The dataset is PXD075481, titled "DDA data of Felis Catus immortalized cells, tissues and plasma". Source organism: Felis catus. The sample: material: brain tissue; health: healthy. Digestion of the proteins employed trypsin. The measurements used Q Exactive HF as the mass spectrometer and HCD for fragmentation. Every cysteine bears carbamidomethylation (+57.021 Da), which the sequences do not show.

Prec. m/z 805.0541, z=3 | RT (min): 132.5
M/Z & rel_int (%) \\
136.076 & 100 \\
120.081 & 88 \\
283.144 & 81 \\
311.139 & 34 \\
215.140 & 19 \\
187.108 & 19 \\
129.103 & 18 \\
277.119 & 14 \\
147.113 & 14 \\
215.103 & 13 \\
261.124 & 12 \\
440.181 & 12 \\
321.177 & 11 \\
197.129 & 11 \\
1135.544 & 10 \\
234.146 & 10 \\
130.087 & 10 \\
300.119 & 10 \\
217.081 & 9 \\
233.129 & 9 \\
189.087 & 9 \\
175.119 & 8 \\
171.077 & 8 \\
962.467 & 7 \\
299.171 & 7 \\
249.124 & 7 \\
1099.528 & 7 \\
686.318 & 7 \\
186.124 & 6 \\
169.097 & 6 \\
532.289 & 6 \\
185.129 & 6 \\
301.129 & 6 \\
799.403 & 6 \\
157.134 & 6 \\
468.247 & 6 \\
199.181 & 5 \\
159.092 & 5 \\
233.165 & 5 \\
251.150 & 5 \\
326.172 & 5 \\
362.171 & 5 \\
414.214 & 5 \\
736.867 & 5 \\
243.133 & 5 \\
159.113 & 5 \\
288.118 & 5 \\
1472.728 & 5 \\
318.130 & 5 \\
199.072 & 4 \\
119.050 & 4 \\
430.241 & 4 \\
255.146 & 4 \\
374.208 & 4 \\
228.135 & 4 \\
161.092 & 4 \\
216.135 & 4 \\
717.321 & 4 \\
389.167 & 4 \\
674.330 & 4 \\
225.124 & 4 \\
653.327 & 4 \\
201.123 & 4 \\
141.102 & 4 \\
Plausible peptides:
1. YFEITSEAPYLHYLSMFSSK | 99%
Mods: none
Molecular formula: C114H161N23O33S
Calculated monoisotopic mass: 2412.1348 Da
Mass error: +2.4 ppm
Cleavages seen: 11 of 19
Source protein: Coronin (CORO1A, A0ABI7ZW73)
Position in protein: 294-313
Taxon: Felis catus
Fragment matches:
Imm-F	120.081
y_1-H2O	129.103
y_1-NH3	130.087
Imm-Y	136.076
internal-AP-CO	141.102
y_1	147.113
y_3++	161.092
internal-AP	169.097
internal-TS-H2O	171.077
internal-TS	189.087
internal-IT-H2O	197.129
internal-SE-H2O	199.072
internal-LS	201.123
internal-IT	215.140
y_2-H2O	216.135
internal-SE	217.081
internal-EI-H2O	225.124
internal-PY-CO	233.129
y_2	234.146
internal-EI	243.133
internal-FE-CO	249.124
internal-LH	251.150
internal-PY	261.124
internal-FE	277.119
a_2	283.144
internal-SEA	288.118
internal-TSE-H2O	300.119
internal-HY	301.129
b_2	311.139
internal-TSE	318.130
y_3	321.177
internal-PYL	374.208
internal-TSEA	389.167
internal-YLH	414.214
b_3	440.181
y_4	468.247
internal-PYLHY	674.330
y_6	686.318
y_12++	736.867
y_7	799.403
y_8	962.467
y_9	1099.528
y_12	1472.728